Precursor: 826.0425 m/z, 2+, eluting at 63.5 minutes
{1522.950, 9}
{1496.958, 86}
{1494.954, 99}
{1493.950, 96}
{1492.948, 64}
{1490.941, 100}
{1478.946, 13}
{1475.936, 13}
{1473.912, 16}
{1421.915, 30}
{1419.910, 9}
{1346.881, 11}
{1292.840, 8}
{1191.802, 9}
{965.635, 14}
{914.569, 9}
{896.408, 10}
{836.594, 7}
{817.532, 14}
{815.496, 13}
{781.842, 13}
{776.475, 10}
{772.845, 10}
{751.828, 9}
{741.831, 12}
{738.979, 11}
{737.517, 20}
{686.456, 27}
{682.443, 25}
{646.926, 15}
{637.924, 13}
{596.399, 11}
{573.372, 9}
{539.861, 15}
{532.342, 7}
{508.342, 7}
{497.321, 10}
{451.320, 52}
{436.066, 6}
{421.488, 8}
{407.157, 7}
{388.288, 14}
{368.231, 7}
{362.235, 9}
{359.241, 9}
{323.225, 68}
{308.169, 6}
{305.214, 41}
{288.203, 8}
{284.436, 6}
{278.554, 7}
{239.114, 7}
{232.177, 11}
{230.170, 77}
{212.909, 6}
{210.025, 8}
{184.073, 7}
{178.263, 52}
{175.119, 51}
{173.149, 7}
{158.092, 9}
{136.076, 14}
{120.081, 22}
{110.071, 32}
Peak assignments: y1-NH3 = 158.092, y1 = 175.119, y2 = 288.203, whole tag = 305.214, y3 = 359.241, b4^2 = 539.861, y5 = 573.372, b5^2 = 596.399, b6-H2O^2 = 637.924, b6^2 = 646.926, b7^2 = 682.443, y6 = 686.456, b1 = 737.517, b8^2 = 738.979, y7 = 815.496, parent-NH3^2 = 817.532, b2 = 836.594, y8 = 914.569, b3 = 965.635, b5 = 1191.802, b6 = 1292.840
Hits:
* [+304.2071]-K[+304.2071]VEILTALR (very strong)
Modifications: a TMTpro tag on the N-terminus and a TMTpro tag on K1
Mass error: +0.9 ppm
Bond coverage: 8 of 8
Residues whose order the peaks leave open: none

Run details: In terms of species, the sample is from Mus musculus. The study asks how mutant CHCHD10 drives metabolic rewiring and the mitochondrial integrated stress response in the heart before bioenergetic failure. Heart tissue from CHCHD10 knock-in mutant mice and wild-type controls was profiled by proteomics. Proteins were subjected to digestion with trypsin. Measured on Orbitrap Fusion Lumos (HCD).